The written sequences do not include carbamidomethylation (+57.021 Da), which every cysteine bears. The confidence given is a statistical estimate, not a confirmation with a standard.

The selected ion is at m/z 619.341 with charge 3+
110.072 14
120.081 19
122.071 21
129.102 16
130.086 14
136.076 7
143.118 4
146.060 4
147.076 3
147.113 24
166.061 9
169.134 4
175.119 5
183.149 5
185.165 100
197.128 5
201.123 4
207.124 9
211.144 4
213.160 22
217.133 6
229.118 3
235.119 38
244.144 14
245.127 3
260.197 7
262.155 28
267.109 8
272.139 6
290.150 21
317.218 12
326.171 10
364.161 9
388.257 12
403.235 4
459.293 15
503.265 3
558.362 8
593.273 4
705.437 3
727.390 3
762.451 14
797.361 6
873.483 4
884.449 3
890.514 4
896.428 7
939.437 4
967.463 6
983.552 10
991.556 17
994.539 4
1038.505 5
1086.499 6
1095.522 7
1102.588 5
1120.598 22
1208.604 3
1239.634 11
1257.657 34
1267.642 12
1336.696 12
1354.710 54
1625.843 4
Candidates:
#1 LVW[+3.9949]VPHETQGFVAAGIK [probable, 90%]
Intensity explained: 73% | Neutral mass: 1855.001 Da
Peak assignments: 147.113 (y1), 260.197 (y2), 317.218 (y3), 388.257 (y4), 459.293 (y5), 558.362 (y6), 762.451 (y8), 890.514 (y9), 991.556 (y10), 1120.598 (y11), 1257.657 (y12), 1354.710 (y13), 727.390 (y14(2+)), 213.160 (b2), 403.235 (b3), 129.102 (y1-H2O), 130.086 (y1-NH3), 873.483 (y9-NH3), 1102.588 (y11-H2O), 1336.696 (y13-H2O), 1625.843 (y15-H2O), 185.165 (a2), 169.134 (VP-CO internal), 197.128 (VP internal), 207.124 (PH-CO internal), 235.119 (PH internal), 262.155 (VW[+3.9949]-CO internal), 267.109 (HE internal), 290.150 (VW[+3.9949] internal), 364.161 (PHE internal), 110.072 (imm. H), 120.081 (imm. F)

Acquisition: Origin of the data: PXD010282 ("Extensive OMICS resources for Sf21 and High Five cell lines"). The study's record names Spodoptera frugiperda and Trichoplusia ni. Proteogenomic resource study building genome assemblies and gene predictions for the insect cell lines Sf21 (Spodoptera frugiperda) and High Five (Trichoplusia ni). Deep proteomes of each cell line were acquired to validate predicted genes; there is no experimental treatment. Conditions of this sample: strain: Sf21; material: cells; extract: tryptic peptides, high pH reversed-phase prefractionated; method: MaxQuant Andromeda peak list, HCD FTMS. The proteins underwent trypsin digestion. Charge deconvolution was applied to those fragments whose charge was readable.